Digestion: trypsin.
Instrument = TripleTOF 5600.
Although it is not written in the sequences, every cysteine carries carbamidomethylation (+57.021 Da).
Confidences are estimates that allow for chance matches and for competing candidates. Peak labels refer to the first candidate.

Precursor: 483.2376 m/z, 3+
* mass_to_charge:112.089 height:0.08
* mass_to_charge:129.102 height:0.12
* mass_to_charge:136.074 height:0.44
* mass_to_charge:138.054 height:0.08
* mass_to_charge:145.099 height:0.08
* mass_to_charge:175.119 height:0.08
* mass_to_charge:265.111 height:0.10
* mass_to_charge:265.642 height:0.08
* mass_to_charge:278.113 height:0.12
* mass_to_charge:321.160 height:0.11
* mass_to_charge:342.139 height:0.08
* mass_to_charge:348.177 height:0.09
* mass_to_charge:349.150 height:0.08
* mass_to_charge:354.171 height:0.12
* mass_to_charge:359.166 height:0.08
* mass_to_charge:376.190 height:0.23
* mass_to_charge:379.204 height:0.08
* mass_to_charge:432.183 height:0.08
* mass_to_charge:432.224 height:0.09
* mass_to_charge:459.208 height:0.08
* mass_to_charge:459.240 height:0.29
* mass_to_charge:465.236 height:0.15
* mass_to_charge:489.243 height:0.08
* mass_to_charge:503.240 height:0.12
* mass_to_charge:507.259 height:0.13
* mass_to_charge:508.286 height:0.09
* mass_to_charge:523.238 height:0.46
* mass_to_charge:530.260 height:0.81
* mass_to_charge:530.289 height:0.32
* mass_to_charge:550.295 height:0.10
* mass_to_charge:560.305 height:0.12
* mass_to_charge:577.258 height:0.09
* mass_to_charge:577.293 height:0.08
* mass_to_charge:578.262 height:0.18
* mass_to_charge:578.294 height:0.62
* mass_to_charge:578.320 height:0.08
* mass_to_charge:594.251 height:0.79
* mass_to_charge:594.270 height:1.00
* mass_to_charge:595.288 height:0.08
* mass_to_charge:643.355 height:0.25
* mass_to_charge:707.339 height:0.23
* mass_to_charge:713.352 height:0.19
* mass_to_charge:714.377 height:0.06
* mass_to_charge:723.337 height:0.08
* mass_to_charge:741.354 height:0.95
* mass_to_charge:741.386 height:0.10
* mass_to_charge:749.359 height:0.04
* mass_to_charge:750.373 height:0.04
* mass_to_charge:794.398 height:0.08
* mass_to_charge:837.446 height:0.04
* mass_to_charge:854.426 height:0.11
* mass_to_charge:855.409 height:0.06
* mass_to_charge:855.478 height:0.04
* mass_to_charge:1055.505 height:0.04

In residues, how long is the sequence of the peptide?
Length: 13 residues.

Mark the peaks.
175.12 y1, 376.19 y3, 523.24 y4, 594.27 y5, 707.34 y6, 1055.51 y10, 507.26 b5, 578.29 b6, 741.35 b7, 854.43 b8, 359.17 y3-NH3, 643.36 y6-CH4SO, 432.22 b4-H2O, 489.24 b5-H2O, 723.34 b7-H2O, 550.30 a6, 278.11 internal-YGG, 349.15 internal-YGGA, 136.07 imm Y

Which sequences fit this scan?
1. KTYGGAYIAM[+15.9949]NSR - 99%

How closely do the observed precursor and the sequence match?
Theory gives m/z 483.2381; the error is then -1.1 ppm.

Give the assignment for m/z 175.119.
You are looking at y1 at m/z 175.119, which corresponds to the last residue (R), charge 1+.

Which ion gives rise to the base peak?
The signal at m/z 594.270 is annotated y5: the last 5 residues (AMNSR), charge 1+.

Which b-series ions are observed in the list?
b5, b6, b7 and b8.